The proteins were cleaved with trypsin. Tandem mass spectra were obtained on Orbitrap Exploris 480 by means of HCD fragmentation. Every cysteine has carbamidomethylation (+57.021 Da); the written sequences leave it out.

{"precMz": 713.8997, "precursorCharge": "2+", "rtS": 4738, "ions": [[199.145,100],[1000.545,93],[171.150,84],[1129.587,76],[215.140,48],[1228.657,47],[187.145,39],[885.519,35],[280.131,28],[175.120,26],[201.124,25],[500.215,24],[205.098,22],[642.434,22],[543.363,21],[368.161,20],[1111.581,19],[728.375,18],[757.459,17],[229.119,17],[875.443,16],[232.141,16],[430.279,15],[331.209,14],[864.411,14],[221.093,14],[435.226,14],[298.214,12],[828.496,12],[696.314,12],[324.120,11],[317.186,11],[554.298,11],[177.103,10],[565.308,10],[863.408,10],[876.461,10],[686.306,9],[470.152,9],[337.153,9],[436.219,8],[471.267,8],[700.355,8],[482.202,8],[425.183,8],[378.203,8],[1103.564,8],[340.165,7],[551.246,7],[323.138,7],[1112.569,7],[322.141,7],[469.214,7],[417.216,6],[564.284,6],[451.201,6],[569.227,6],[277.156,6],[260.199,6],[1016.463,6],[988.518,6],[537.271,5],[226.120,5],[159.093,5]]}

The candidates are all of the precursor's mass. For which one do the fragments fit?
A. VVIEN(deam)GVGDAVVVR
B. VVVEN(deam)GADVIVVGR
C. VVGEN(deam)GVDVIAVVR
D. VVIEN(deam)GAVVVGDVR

It's B: VVVEN(deam)GADVIVVGR. Matching the b and y ions to the spectrum gives 4 for A, 14 for B, 3 for C and 3 for D.

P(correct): 99%
Identified fragments: a2+ = 171.150; y1+ = 175.120; b2+ = 199.145; int(VE-CO) = 201.124; int(VE) = 229.119; y2+ = 232.141; b3+ = 298.214; y3+ = 331.209; y4+ = 430.279; y5+ = 543.363; y6+ = 642.434; y7+ = 757.459; y8+ = 828.496; y9+ = 885.519; y10+ = 1000.545; y11-H2O+ = 1111.581; y11-NH3+ = 1112.569; y11+ = 1129.587; y12+ = 1228.657